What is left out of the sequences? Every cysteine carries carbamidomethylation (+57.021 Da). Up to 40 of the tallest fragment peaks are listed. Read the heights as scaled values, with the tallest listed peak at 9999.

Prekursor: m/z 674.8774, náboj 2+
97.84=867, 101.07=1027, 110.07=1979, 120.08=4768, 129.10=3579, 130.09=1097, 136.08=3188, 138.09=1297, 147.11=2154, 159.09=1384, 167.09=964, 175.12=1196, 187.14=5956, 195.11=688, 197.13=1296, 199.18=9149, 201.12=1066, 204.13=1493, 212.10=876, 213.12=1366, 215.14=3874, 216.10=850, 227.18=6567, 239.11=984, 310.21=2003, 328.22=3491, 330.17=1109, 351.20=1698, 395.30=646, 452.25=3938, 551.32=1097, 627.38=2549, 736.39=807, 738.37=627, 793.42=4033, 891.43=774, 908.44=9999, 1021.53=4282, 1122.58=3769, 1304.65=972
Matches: no peptide assigned

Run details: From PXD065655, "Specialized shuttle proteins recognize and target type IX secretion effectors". This one is from Flavobacterium johnsoniae. Conditions of this sample: strain: CJ1827 (streptomycin-resistant derivative of ATCC 17061); material: cell lysate; medium: Casitone Yeast Extract (CYE); extract: anti-GFP co-immunoprecipitation after DSSO cross-linking. Peptides were produced with trypsin as the protease. Note that the instrument was Q Exactive Plus. Fragments with a clear isotope pattern were recalculated as singly charged ions.